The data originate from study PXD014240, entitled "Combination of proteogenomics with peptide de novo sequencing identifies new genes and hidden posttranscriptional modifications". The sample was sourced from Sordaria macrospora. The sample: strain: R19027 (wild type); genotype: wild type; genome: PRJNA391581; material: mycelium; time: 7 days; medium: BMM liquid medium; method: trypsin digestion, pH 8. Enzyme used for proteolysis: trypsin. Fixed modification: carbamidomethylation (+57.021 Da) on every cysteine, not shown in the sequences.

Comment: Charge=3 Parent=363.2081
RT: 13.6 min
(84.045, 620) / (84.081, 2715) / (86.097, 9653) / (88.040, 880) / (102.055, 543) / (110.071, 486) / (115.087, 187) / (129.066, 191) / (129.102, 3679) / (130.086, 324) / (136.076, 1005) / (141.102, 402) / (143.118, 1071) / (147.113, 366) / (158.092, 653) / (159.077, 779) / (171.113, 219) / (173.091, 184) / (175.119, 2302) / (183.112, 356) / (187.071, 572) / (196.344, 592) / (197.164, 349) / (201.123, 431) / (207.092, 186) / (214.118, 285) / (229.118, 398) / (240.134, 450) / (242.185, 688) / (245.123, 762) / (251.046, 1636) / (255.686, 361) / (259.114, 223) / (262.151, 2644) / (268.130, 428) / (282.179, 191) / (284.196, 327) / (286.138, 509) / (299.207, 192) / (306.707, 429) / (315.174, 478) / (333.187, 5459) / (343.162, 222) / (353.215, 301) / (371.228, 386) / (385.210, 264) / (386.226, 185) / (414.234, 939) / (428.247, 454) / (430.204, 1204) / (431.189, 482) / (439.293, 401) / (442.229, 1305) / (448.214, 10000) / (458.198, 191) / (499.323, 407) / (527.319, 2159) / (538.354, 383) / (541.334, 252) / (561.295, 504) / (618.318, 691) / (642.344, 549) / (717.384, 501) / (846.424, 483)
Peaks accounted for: [(448.214, "y4"), (86.097, "immonium L/I"), (333.187, "y3"), (84.081, "immonium K-NH3"), (262.151, "y2"), (175.119, "y1"), (527.319, "b5"), (430.204, "y4-H2O"), (143.118, "int GL-CO"), (414.234, "int KEVG"), (88.040, "immonium D"), (159.077, "int AS"), (245.123, "y2-NH3"), (618.318, "y6"), (242.185, "b2"), (158.092, "y1-NH3"), (84.045, "immonium E-H2O"), (187.071, "int DA"), (102.055, "immonium E"), (286.138, "int EVG"), (561.295, "y5"), (717.384, "y7"), (846.424, "y8"), (431.189, "y4-NH3"), (315.174, "y3-H2O"), (201.123, "int EV-CO"), (268.130, "int EVG-H2O"), (499.323, "a5"), (229.118, "int EV"), (371.228, "b3"), (353.215, "b3-H2O"), (385.210, "int VGLD"), (171.113, "int GL")]
Peptide matches: {"LKEVGLDASR": 0.99}
Modifications: none; Chemical formula: C46H82N14O16; Intensity explained: 75%; Bonds covered: 8 of 9; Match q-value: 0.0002; Source protein: Fimbrin (SMACR_06170, A0A8S8ZRL9); Protein positions: 60-69; Species: Sordaria macrospora; Termini: one end was not made by the enzyme; Residues the ladder does not order: L1-K2